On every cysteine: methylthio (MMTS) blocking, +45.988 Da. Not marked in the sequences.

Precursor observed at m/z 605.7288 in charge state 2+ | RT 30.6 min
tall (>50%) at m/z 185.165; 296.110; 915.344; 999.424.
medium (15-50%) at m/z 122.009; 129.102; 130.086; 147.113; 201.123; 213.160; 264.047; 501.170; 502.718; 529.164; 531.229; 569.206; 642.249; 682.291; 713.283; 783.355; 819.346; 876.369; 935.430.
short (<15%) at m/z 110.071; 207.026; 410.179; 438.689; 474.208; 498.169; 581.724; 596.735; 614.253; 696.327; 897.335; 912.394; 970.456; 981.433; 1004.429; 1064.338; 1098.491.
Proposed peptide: CGGAGHIASDCK
Assignment confidence: 99%
Calculated mass: 1209.4399 Da
Precursor error: +2.6 ppm
Matched intensity: 66%
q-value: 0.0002
Precursor neutral mass: 1209.443 Da
Peak annotations: [(110.071, "immonium H"), (122.009, "a1"), (129.102, "y1-H2O"), (130.086, "y1-NH3"), (147.113, "y1"), (207.026, "b2"), (264.047, "b3"), (296.110, "y2"), (410.179, "y7++"), (438.689, "y8++"), (474.208, "y9++"), (498.169, "y4"), (501.170, "a6"), (502.718, "y10++"), (529.164, "b6"), (531.229, "y11++"), (569.206, "y5"), (614.253, "a7"), (642.249, "b7"), (682.291, "y6"), (713.283, "b8"), (819.346, "y7"), (876.369, "y8"), (897.335, "b10-H2O"), (915.344, "b10"), (1004.429, "y10"), (1064.338, "b11")]
Likely also present: LVSESSDIM[Oxidation]SK, charge 2, m/z 606.30; its peaks: b2 213.160, y6 696.327, y7 783.355, y8 912.394, y9 999.424, y10 1098.491

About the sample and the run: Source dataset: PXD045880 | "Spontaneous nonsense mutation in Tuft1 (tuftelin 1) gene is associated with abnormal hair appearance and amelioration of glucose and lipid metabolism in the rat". Sample: Rattus norvegicus. Conditions of this sample: strain: BXH6 recombinant inbred; material: liver; genotype: Tuft1 nonsense mutant. The protease here was trypsin. Fragmentation was carried out by HCD, with Orbitrap Exploris 480 as the instrument.